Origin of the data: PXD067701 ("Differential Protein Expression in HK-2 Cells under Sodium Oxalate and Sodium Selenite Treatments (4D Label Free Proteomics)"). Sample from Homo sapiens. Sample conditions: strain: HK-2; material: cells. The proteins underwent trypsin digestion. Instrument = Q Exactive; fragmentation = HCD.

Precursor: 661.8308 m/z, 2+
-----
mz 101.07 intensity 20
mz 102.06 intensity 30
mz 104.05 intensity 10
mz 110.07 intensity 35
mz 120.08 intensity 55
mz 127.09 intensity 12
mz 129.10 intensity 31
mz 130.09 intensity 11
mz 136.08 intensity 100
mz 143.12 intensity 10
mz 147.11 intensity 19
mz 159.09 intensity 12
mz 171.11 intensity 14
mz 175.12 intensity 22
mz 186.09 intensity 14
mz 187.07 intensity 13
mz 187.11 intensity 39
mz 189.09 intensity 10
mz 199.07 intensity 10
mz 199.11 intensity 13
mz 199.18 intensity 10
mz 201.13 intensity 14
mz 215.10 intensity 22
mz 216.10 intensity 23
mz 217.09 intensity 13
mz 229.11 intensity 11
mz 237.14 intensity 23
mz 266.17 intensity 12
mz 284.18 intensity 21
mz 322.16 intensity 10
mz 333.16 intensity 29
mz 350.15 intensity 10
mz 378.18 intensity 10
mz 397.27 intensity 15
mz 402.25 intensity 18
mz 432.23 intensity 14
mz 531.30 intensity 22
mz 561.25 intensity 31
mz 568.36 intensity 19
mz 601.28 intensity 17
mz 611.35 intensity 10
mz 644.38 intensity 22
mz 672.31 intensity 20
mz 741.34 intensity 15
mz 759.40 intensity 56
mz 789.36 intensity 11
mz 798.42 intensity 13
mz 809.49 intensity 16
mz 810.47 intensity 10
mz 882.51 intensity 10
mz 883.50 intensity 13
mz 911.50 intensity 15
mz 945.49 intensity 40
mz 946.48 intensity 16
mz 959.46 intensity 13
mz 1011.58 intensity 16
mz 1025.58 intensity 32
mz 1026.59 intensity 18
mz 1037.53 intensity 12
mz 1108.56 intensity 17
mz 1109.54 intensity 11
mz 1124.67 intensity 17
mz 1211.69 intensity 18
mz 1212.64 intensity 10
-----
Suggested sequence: DVYWDIEGAVR
Probability: 99%
PTMs: none; Calculated mass: 1321.6303 Da; Precursor error: +12.7 ppm; Intensity explained: 32%; Bond coverage: 7 of 10; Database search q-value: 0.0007; From protein: GPI-anchor transamidase component PIGS (PIGS, Q96S52); Protein's organism: Homo sapiens; Observed mass: 1321.647 Da; Residues whose order the peaks leave open: D1-V2, G8-V10
Annotation:
-----
mz 101.07 intensity 20 "n/a"
mz 102.06 intensity 30 "immonium E"
mz 104.05 intensity 10 "n/a"
mz 110.07 intensity 35 "n/a"
mz 120.08 intensity 55 "n/a"
mz 127.09 intensity 12 "n/a"
mz 129.10 intensity 31 "n/a"
mz 130.09 intensity 11 "n/a"
mz 136.08 intensity 100 "immonium Y"
mz 143.12 intensity 10 "n/a"
mz 147.11 intensity 19 "n/a"
mz 159.09 intensity 12 "immonium W"
mz 171.11 intensity 14 "n/a"
mz 175.12 intensity 22 "y1"
mz 186.09 intensity 14 "n/a"
mz 187.07 intensity 13 "n/a"
mz 187.11 intensity 39 "a2"
mz 189.09 intensity 10 "n/a"
mz 199.07 intensity 10 "n/a"
mz 199.11 intensity 13 "n/a"
mz 199.18 intensity 10 "n/a"
mz 201.13 intensity 14 "n/a"
mz 215.10 intensity 22 "b2"
mz 216.10 intensity 23 "n/a"
mz 217.09 intensity 13 "n/a"
mz 229.11 intensity 11 "n/a"
mz 237.14 intensity 23 "n/a"
mz 266.17 intensity 12 "n/a"
mz 284.18 intensity 21 "n/a"
mz 322.16 intensity 10 "n/a"
mz 333.16 intensity 29 "n/a"
mz 350.15 intensity 10 "n/a"
mz 378.18 intensity 10 "n/a"
mz 397.27 intensity 15 "n/a"
mz 402.25 intensity 18 "y4"
mz 432.23 intensity 14 "n/a"
mz 531.30 intensity 22 "y5"
mz 561.25 intensity 31 "n/a"
mz 568.36 intensity 19 "n/a"
mz 601.28 intensity 17 "n/a"
mz 611.35 intensity 10 "n/a"
mz 644.38 intensity 22 "y6"
mz 672.31 intensity 20 "n/a"
mz 741.34 intensity 15 "n/a"
mz 759.40 intensity 56 "y7"
mz 789.36 intensity 11 "n/a"
mz 798.42 intensity 13 "n/a"
mz 809.49 intensity 16 "n/a"
mz 810.47 intensity 10 "n/a"
mz 882.51 intensity 10 "n/a"
mz 883.50 intensity 13 "n/a"
mz 911.50 intensity 15 "n/a"
mz 945.49 intensity 40 "y8"
mz 946.48 intensity 16 "n/a"
mz 959.46 intensity 13 "n/a"
mz 1011.58 intensity 16 "n/a"
mz 1025.58 intensity 32 "n/a"
mz 1026.59 intensity 18 "n/a"
mz 1037.53 intensity 12 "n/a"
mz 1108.56 intensity 17 "y9"
mz 1109.54 intensity 11 "n/a"
mz 1124.67 intensity 17 "n/a"
mz 1211.69 intensity 18 "n/a"
mz 1212.64 intensity 10 "n/a"
-----